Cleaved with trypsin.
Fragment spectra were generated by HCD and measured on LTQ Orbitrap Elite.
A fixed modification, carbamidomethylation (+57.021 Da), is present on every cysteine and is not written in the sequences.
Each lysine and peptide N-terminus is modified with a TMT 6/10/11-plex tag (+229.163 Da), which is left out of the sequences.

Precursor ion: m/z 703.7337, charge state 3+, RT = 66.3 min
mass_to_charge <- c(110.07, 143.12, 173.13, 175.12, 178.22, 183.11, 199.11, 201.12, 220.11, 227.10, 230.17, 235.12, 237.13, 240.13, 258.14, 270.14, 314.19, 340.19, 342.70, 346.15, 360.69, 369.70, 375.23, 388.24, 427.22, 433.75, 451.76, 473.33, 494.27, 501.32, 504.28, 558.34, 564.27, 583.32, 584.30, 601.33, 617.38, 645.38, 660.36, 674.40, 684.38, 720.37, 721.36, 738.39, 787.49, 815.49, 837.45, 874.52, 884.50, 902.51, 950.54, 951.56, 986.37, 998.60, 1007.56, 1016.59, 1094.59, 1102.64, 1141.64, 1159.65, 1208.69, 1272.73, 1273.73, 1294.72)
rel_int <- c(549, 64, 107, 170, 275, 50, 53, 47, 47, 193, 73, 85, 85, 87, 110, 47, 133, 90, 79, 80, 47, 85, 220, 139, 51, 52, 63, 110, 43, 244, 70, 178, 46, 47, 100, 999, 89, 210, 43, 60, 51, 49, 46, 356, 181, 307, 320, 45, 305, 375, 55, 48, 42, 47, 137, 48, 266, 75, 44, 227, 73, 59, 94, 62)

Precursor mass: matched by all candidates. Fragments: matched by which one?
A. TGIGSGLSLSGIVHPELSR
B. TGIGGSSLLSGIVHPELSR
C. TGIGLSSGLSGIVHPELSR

Result: A, TGIGSGLSLSGIVHPELSR.

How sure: 0.99
Ion assignments: 175.12 y1, 375.23 y3, 504.28 y4, 601.33 y5, 738.39 y6, 369.70 y6++, 837.45 y7, 950.54 y8, 1007.56 y9, 1094.59 y10, 1294.72 y12, 388.24 b2, 501.32 b3, 558.34 b4, 645.38 b5, 815.49 b7, 902.51 b8, 1102.64 b10, 1159.65 b11, 1272.73 b12, 583.32 y5-H2O, 584.30 y5-NH3, 720.37 y6-H2O, 721.36 y6-NH3, 360.69 y6-H2O++, 684.38 b6-H2O, 884.50 b8-H2O, 1141.64 b11-H2O, 473.33 a3, 617.38 a5, 787.49 a7, 874.52 a8, 173.13 int. LS-CO, 183.11 int. LS-H2O, 199.11 int. PE-CO, 201.12 int. LS, 227.10 int. PE, 235.12 int. HP, 237.13 int. VH, 240.13 int. IGS-H2O, 258.14 int. IGS, 340.19 int. PEL, 427.22 int. PELS, 110.07 H immonium, 230.17 intact tag